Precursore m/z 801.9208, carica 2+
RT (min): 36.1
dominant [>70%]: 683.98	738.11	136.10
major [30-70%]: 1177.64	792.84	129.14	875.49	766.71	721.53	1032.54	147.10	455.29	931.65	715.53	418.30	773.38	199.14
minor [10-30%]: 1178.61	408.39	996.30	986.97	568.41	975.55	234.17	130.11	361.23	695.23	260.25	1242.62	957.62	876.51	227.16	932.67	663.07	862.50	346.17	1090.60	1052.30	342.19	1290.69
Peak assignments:
ion	m/z
y1	147.10
y2	260.25
y3	361.23
y7	862.50
y8	975.55
y9	1090.60
y10	1177.64
y11	1290.69
y13^2	738.11
y14^2	766.71
b2	129.14
b12	1242.62
y8-H2O	957.62
b5-H2O	408.39
precursor-H2O^2	792.84
y10 13C	1178.61
Peptide matches:
1) AGPSLSDISREETLK (0.99)
Modified residues: none
Explained intensity: 42%
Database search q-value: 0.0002
From protein: RIKEN cDNA 2900026A02 gene (2900026A02Rik, A0A1B0GR85)
Residues: 15-29
Organism: Mus musculus
Order not shown by the fragments: P3-S4, S9-E12

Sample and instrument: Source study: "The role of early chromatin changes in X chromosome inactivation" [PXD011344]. Origin (species): Mus musculus. The sample: strain: TX1072 female embryonic stem cell line or derived clone; material: embryonic stem cell nuclear extract; extract: anti-FLAG immunoprecipitation, on-bead digest. Protease: trypsin. Data were collected with HCD fragmentation on Orbitrap Fusion. Fragments were measured at unit resolution, so match them within 0.5 m/z.